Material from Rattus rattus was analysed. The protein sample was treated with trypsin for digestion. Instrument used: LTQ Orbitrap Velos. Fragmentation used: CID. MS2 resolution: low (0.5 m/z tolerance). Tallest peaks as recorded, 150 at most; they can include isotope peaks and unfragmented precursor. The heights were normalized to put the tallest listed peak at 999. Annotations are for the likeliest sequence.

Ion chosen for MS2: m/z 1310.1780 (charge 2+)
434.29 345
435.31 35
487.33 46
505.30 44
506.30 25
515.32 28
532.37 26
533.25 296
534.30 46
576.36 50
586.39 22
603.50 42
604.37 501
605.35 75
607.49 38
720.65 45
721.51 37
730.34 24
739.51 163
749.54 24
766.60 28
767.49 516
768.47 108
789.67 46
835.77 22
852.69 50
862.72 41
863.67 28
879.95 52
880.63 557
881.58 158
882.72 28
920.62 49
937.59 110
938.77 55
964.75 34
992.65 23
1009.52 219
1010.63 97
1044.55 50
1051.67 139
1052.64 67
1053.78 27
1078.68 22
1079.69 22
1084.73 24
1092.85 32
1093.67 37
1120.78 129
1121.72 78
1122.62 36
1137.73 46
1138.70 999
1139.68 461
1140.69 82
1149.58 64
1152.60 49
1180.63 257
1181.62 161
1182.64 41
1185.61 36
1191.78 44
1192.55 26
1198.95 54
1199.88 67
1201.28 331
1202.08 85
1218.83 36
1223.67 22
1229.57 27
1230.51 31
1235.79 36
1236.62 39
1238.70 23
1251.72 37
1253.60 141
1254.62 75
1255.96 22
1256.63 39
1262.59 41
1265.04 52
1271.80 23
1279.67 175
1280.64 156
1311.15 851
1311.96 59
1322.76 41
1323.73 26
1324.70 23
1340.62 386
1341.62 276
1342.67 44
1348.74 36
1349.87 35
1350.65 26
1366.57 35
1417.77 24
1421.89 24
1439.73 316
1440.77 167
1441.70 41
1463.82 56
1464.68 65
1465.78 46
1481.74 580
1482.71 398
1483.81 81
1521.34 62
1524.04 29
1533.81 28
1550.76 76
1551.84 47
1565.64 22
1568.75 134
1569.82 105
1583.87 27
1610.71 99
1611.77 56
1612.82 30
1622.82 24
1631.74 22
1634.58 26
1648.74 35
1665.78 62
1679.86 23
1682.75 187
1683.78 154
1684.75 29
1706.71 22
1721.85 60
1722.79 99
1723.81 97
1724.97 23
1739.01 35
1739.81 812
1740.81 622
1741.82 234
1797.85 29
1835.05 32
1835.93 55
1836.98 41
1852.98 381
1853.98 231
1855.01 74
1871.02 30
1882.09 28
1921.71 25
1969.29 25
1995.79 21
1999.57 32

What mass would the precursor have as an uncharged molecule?
2618.341 Da, from (m/z − 1.00728) × 2.

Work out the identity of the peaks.
607.49 (y2+), 880.63 (y4+), 1009.52 (y5+), 1138.70 (y6+), 1253.60 (y7+), 1340.62 (y8+), 1439.73 (y9+), 1568.75 (y10+), 1682.75 (y11+), 1739.81 (y12+), 1852.98 (y13+), 434.29 (b1+), 533.25 (b2+), 604.37 (b3+), 767.49 (b4+), 937.59 (b6+), 1051.67 (b7+), 1180.63 (b8+), 1279.67 (b9+), 1481.74 (b11+), 1610.71 (b12+), 992.65 (y5-NH3+), 1236.62 (y7-NH3+), 1322.76 (y8-H2O+), 1550.76 (y10-H2O+), 1665.78 (y11-NH3+), 1835.93 (y13-NH3+), 515.32 (b2-H2O+), 586.39 (b3-H2O+), 1262.59 (b9-NH3+), 1348.74 (b10-H2O+), 1463.82 (b11-H2O+), 1464.68 (b11-NH3+), 505.30 (a2+), 576.36 (a3+), 739.51 (a4+), 1152.60 (a8+), 1251.72 (a9+), 1722.79 (b13-NH3+ or y12-NH3+), 435.31 (b1+ M+1), 534.30 (b2+ M+1), 605.35 (b3+ M+1), 768.47 (b4+ M+1), 881.58 (y4+ M+1), 938.77 (b6+ M+1), 1010.63 (y5+ M+1), 1052.64 (b7+ M+1), 1139.68 (y6+ M+1), 1181.62 (b8+ M+1), 1254.62 (y7+ M+1), 1280.64 (b9+ M+1), 1341.62 (y8+ M+1), 1349.87 (b10-H2O+ M+1), 1440.77 (y9+ M+1), 1465.78 (b11-NH3+ M+1), 1482.71 (b11+ M+1), 1569.82 (y10+ M+1), 1611.77 (b12+ M+1), 1683.78 (y11+ M+1), 1740.81 (y12+ M+1), 1836.98 (y13-NH3+ M+1), 1853.98 (y13+ M+1)

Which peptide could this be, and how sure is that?
[iTRAQ8plex]-EVAYLGNEVSDEEC[Carbamidomethyl]LK[iTRAQ8plex]R
Match probability: 0.99

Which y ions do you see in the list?
y2, y4, y5, y6, y7, y8, y9, y10, y11, y12 and y13.

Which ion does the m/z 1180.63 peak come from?
Assignment for m/z 1180.63: b8+, i.e. the first 8 residues (EVAYLGNE), charge 1+.